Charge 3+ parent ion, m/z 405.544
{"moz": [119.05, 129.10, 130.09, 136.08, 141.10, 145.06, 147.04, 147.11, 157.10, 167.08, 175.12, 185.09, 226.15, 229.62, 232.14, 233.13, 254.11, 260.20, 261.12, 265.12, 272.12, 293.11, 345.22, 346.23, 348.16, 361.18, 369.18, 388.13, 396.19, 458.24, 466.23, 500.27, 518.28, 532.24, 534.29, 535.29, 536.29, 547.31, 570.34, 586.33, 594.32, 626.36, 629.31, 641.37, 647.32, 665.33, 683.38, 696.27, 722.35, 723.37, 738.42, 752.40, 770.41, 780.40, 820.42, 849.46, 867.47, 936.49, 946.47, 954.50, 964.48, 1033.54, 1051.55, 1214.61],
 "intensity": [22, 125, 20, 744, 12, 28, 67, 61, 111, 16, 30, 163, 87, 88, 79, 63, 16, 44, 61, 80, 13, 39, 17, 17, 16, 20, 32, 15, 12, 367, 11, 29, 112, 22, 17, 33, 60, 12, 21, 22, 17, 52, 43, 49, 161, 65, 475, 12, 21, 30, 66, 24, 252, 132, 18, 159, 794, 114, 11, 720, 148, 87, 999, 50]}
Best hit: YPSPSPKPEGR (0.99)
Modified residues: none; Elemental formula: C54H83N15O17; Monoisotopic mass: 1213.6091 Da; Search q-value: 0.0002; Neutral mass: 1213.610 Da
Peak annotations: 175.12 is y1 +R; 232.14 is y2 +G; 361.18 is y3 +E; 458.24 is y4 +P; 229.62 is y4(2+); 586.33 is y5 +K; 683.38 is y6 +P; 770.41 is y7 +S; 867.47 is y8 +P; 954.50 is y9 +S; 1051.55 is y10 +P; 261.12 is b2 +YP; 348.16 is b3 +S; 532.24 is b5 +PS; 752.40 is y7-H2O; 849.46 is y8-H2O; 936.49 is y9-H2O; 1033.54 is y10-H2O; 233.13 is a2; 1214.61 is p; 157.10 is internal-PS-CO; 167.08 is internal-PS-H2O; 185.09 is internal-PS; 226.15 is internal-PK; 254.11 is internal-SPS-H2O; 272.12 is internal-SPS; 369.18 is internal-PSPS; 466.23 is internal-PSPSP; 594.32 is internal-PSPSPK; 136.08 is imm(Y)

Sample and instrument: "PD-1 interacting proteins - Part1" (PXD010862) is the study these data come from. The sample analysed here came from Mus musculus. Short-term expanded CD4+ T cells were lysed in n-dodecyl-β-maltoside buffer. Affinity purification was on Strep-Tactin beads with D-biotin elution, then tryptic digestion. Analysis was on an Orbitrap Fusion Lumos using DDA HCD for the spectral library and SWATH-MS for quantification. The sample: material: CD4+ effector T cells; extract: Strep-Tactin affinity purification of PD-1 complexes. Cleavage enzyme: trypsin. The measurements were made on Orbitrap Fusion Lumos. The software merged each recognised isotope cluster into one peak at charge 1.